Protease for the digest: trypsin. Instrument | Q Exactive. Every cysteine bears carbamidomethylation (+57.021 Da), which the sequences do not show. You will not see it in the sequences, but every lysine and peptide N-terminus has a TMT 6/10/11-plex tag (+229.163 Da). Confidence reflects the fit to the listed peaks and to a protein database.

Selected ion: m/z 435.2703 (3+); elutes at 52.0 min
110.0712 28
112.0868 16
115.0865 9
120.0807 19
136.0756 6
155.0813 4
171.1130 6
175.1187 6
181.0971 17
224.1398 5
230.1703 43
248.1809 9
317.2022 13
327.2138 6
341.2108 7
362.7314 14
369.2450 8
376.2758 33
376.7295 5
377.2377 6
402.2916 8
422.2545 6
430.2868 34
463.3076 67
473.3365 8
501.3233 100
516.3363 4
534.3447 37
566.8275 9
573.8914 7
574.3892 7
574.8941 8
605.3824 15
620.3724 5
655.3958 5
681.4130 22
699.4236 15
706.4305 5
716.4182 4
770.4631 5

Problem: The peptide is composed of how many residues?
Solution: Peptide length = 9 residues.

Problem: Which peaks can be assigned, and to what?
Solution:
230.17: intact tag
317.20: b(1)
376.28: y(1)
402.29: a(2)
430.29: b(2)
463.31: y(2)
501.32: b(3)
516.34: y(3)-H2O
534.34: y(3)
605.38: y(4)
681.41: b(5)-H2O
699.42: b(5)
706.43: y(5)
770.46: b(6)

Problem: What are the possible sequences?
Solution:
1. SLAPTAASK (almost certain)

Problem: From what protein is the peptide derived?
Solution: Inter-alpha-trypsin inhibitor heavy chain 2 (ITIH2, A0A8C0LRI0), residues 597 to 605; it is shared, with other genes numbering 2.

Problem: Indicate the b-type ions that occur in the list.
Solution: b1, b2, b3, b5 and b6.